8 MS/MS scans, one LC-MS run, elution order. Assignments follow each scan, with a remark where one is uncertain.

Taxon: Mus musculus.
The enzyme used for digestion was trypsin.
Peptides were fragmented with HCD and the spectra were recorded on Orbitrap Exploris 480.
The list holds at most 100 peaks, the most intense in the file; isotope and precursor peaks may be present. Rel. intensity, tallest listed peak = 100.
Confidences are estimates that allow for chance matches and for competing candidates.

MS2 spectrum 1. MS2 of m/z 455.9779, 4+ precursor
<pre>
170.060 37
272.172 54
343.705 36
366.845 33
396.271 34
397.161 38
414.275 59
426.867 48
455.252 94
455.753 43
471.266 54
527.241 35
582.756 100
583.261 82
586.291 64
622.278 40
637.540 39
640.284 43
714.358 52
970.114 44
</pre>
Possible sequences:
1. KVSVEPQDSHQDAQPR (good)
Explained intensity: 53% | Neutral mass: 1819.882 Da
Fragment ions: y2 = 272.17, y4 = 471.27, y5 = 586.29, y6 = 714.36, y9(2+) = 527.24, y11(3+) = 426.87, b4 = 414.28, y10-NH3(2+) = 582.76, y10-NH3(2+) 13C = 583.26

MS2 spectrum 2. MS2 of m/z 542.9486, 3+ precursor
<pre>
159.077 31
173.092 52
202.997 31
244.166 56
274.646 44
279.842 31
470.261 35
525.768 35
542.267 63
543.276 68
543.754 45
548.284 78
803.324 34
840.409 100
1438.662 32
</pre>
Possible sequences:
1. TASAVAGKTPDASPEPK (good)
Explained intensity: 37% | Neutral mass: 1625.824 Da
Fragment ions: y2 = 244.17, y4 = 470.26, y8 = 840.41, b2 = 173.09, internal AS = 159.08

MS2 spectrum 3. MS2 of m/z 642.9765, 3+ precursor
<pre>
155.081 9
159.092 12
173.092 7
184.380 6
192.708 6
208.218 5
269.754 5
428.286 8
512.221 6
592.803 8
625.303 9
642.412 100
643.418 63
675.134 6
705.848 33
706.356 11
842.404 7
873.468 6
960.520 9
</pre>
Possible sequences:
1. ATASWPESHSSAESAPLAK (good)
Explained intensity: 32% | Neutral mass: 1925.908 Da
Fragment ions: y4 = 428.29, y9 = 873.47, y12(2+) = 592.80, y14(2+) = 705.85, y16(2+) = 842.40, b2 = 173.09, b2-H2O = 155.08, immonium W = 159.09, y14(2+) 13C = 706.36

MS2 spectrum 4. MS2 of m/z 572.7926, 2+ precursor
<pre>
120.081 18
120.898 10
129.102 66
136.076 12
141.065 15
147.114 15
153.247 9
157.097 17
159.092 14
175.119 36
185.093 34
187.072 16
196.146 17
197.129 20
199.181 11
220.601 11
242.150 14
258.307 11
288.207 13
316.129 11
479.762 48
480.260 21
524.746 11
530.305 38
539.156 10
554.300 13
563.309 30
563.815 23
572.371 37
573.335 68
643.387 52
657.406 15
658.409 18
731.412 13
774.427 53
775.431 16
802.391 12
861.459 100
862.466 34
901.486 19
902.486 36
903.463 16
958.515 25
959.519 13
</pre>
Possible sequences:
1. ADPSMLQNLR (firm)
Explained intensity: 49% | Neutral mass: 1143.571 Da
Fragment ions: y1 = 175.12, y2 = 288.21, y4 = 530.31, y5 = 643.39, y6 = 774.43, y7 = 861.46, y8 = 958.52, y8(2+) = 479.76, b2 = 187.07, internal PS-CO = 157.10, internal PS = 185.09, internal LQ = 242.15, y8(2+) 13C = 480.26, y6 13C = 775.43, y7 13C = 862.47, y8 13C = 959.52

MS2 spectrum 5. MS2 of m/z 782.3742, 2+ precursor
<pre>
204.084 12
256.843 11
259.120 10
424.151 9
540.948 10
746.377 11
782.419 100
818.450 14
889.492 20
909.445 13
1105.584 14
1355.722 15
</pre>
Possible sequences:
1. QGGSESEAATLAMVGR (tentative)
Neutral mass: 1562.734 Da
Fragment ions: y8 = 818.45, y9 = 889.49, y11 = 1105.58

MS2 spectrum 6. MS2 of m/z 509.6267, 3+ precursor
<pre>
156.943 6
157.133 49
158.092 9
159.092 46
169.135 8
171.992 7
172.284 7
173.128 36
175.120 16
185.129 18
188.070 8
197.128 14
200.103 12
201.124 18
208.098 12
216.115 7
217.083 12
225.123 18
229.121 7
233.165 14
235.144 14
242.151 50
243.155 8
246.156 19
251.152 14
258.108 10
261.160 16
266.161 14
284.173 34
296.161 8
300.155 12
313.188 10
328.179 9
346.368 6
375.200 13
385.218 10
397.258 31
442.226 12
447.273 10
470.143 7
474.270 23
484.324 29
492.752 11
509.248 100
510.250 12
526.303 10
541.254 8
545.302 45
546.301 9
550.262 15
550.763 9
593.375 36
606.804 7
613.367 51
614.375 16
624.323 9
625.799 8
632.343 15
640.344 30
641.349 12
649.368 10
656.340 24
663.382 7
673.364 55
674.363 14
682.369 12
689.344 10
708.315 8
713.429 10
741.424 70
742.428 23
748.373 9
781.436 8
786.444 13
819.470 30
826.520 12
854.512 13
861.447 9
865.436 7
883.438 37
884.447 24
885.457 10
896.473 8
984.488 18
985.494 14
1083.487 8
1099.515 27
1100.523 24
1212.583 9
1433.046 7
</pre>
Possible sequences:
1. RLTLEQLQAVEAR (firm)
Explained intensity: 31% | Neutral mass: 1525.858 Da
Fragment ions: y1 = 175.12, y2 = 246.16, y3 = 375.20, y4 = 474.27, y5 = 545.30, y6 = 673.36, y7 = 786.44, b4 = 484.32, b5 = 613.37, b6 = 741.42, b7 = 854.51, y1-NH3 = 158.09, y4-NH3(2+) = 229.12, y6-NH3 = 656.34, y6-H2O(2+) = 328.18, y7-NH3(2+) = 385.22, a6 = 713.43, a7 = 826.52, internal AVE = 300.16, y5 13C = 546.30, b5 13C = 614.38, y6 13C = 674.36, b6 13C = 742.43
Likely interfering peptide: LQALDTGWNELHK (3+, m/z 508.93): b2 = 242.15, y2 = 284.17, b3 = 313.19, y3 = 397.26, y5 = 640.34, y7 = 883.44, y8 = 984.49, y9 = 1099.52

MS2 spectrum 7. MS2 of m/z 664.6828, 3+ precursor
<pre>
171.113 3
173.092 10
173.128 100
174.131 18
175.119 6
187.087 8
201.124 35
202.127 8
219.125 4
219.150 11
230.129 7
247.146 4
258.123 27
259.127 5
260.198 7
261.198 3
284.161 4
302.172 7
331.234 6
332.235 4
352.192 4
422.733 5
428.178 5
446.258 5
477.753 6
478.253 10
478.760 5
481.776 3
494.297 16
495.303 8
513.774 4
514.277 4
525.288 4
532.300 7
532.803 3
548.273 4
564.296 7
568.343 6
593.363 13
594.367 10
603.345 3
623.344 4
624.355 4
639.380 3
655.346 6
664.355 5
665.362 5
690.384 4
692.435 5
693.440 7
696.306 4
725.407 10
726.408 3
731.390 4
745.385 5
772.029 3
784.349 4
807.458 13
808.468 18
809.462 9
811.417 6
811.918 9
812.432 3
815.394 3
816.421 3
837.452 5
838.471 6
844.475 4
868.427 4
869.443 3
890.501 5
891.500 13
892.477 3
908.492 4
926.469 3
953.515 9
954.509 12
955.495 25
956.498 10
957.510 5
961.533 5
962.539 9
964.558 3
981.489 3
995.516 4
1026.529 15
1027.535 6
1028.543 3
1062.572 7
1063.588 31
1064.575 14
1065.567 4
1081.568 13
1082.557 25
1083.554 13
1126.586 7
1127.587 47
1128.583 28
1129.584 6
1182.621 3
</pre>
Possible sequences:
1. AWIPSENIQDITVNVHR (good)
Explained intensity: 11% | Neutral mass: 1991.027 Da
Fragment ions: y1 = 175.12, y4 = 525.29, y5 = 624.36, y6 = 725.41, y8 = 953.52, y9 = 1081.57, y14(2+) = 811.42, b2 = 258.12, a2 = 230.13, b2 13C = 259.13, y6 13C = 726.41, y14(2+) 13C = 811.92
Likely interfering peptide: TVTAM(ox)DVVYALK (2+, m/z 663.85): b2 = 201.12, y2 = 260.20, b3 = 302.17, y3 = 331.23, y4 = 494.30, y5 = 593.36, y6 = 692.44, y7 = 807.46, y10 = 1126.59

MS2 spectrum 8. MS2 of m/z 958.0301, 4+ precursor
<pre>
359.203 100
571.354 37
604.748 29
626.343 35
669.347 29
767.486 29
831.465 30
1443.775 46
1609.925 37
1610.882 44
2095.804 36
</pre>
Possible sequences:
1. VANVELYYKAIQFYLEFKPLLLNDLLM(ox)VLSPR (tentative)
Neutral mass: 3828.091 Da
Fragment ions: y3 = 359.20, y5 = 571.35, y7 = 831.47, y14 = 1609.93, b6 = 626.34